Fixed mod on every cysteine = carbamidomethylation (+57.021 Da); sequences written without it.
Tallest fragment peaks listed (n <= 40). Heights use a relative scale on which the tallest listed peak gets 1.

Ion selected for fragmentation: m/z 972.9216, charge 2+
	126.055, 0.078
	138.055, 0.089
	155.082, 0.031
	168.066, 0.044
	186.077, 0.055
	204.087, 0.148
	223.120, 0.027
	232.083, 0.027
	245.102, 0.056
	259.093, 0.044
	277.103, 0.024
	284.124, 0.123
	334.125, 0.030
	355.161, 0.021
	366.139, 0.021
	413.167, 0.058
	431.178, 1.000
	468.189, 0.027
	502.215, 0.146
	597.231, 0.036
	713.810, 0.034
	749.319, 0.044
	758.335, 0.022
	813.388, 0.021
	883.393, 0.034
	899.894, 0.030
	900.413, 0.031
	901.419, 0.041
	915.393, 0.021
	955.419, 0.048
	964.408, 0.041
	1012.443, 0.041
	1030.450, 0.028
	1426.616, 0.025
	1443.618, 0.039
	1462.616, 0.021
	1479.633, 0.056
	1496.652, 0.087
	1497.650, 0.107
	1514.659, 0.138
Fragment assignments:
431.178	y(4)
502.215	y(5)
1514.659	b(14)
284.124	int. PGE
1497.650	b(14)-H2O isotope
1496.652	b(14)-H2O
413.167	y(4)-H2O
749.319	b(14)-NH3^2
259.093	y(2)-H2O
964.408	p-NH3^2
901.419	b(8)
1012.443	b(9)-H2O
1443.618	b(13)
597.231	b(5)-H2O
883.393	b(8)-H2O
155.082	int. PG
334.125	y(3)
899.894	y(17)-NH3^2
1030.450	b(9)
468.189	b(4)-H2O
277.103	y(2)
355.161	int. APGE
915.393	y(9)
First choice: EPMQESKAEGNNQAPGEE - 90%
PTMs: none; Molecular formula: C77H121N23O34S; Theoretical neutral mass: 1943.8167 Da; Precursor mass error: +6.1 ppm; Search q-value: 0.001; Protein's organism: Homo sapiens; Neutral mass: 1943.829 Da; Residues whose order the peaks leave open: E1-A8, G10-Q13

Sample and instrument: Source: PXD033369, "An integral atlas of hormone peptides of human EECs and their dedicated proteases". Sample: Homo sapiens. Experimental condition: genotype: wild type. Protease: none. Measurements were performed with Orbitrap Exploris 480 as the instrument.